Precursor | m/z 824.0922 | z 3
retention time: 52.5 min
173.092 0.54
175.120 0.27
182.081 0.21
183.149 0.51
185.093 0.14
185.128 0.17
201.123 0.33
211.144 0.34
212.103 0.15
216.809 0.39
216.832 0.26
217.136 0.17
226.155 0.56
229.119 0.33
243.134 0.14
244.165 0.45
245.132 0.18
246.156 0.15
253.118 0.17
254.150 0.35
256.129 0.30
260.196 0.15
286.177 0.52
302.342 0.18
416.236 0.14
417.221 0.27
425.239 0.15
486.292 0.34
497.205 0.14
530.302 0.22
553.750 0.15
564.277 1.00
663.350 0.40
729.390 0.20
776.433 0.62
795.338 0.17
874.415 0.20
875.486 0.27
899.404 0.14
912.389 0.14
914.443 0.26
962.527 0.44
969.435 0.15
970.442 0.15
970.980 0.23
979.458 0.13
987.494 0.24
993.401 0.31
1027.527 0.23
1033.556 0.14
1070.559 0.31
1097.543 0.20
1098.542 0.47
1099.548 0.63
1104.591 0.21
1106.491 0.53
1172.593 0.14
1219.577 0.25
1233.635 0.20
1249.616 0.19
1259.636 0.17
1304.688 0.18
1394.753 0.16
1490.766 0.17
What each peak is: 175.120 y1; 564.277 y4; 663.350 y5; 776.433 y6; 875.486 y7; 962.527 y8; 1033.556 y9; 1104.591 y10; 1233.635 y11; 1304.688 y12; 914.443 y17^2; 970.980 y18^2; 1027.527 y19^2; 173.092 b2; 286.177 b3; 417.221 b4; 530.302 b5
Top candidate: TALMIIAEEGHAEAASVLVPYER (confident)
Mass error: -1.0 ppm; Share of listed intensity explained: 34%; Measured neutral mass: 2469.255 Da; Order not shown by the fragments: T1-A2, A7-H11, P20-E22
Further peaks fit a co-eluting peptide: HYYQNTDALIYVIDSADLEPK (3+, m/z 823.41): 244.165 y2; 486.292 y4; 874.415 y8; 987.494 y9; 993.401 b8; 1106.491 b9; 1219.577 b10

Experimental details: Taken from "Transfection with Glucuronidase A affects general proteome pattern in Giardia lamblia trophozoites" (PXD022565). The sample is from Giardia duodenalis assemblage B. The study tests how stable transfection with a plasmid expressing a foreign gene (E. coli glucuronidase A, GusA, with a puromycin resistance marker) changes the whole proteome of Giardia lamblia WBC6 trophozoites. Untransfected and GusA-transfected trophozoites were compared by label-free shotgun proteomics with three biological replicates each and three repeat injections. Experimental condition: strain: WBC6; material: trophozoites; genotype: wild type (untransfected); medium: modified TYI-S-33. The digesting enzyme was trypsin. Fragmentation was carried out by HCD, with Q Exactive HF as the instrument.